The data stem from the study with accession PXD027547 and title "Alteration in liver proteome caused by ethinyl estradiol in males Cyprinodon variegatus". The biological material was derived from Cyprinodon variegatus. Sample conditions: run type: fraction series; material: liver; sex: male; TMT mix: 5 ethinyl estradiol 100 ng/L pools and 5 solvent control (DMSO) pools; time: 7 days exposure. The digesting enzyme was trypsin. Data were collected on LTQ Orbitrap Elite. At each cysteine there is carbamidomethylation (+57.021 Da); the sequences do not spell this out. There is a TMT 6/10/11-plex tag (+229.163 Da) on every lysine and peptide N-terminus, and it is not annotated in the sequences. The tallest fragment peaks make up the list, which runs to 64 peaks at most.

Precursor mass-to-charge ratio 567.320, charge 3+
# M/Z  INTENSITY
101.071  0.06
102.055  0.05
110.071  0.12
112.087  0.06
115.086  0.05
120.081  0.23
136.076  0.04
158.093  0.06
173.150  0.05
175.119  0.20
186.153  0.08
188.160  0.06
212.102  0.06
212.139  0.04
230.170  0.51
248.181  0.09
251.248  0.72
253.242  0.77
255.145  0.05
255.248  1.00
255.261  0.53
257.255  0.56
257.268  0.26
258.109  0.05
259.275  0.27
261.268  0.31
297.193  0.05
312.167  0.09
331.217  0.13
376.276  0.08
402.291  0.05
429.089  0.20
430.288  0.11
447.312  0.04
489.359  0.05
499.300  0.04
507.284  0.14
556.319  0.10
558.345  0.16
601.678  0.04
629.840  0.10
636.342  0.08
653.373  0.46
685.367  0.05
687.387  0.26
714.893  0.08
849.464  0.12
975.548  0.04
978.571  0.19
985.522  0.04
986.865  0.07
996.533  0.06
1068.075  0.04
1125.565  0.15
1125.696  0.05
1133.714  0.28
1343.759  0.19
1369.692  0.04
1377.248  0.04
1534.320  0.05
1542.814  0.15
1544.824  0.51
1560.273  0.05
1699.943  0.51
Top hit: TVQEFGRPGGLGPR 99%
Mods: only the fixed ones; Monoisotopic mass: 1698.9368 Da; Explained intensity: 34%; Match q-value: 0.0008; Organism: Cyprinodon variegatus; Precursor neutral mass: 1698.938 Da; Stretches of unproven order: F5-R7, L11-G12
Ion assignments: {"prec": 1699.943, "tag ion": 230.170, "y7": 653.373, "b4": 687.387, "imm(F)": 120.081, "y1": 175.119, "b3": 558.345, "y10++": 507.284, "b1": 331.217, "y9-NH3": 849.464, "b2": 430.288, "y6": 556.319, "b10++": 629.840, "y3-NH3": 312.167, "b12++": 714.893, "y7-NH3": 636.342, "y10-NH3": 996.533, "imm(R-NH3)": 112.087, "internal PGG": 212.102, "y1-NH3": 158.093, "imm(Q)": 101.071, "imm(E)": 102.055, "y2-NH3": 255.145, "y13++": 685.367, "a2": 402.291, "y5": 499.300}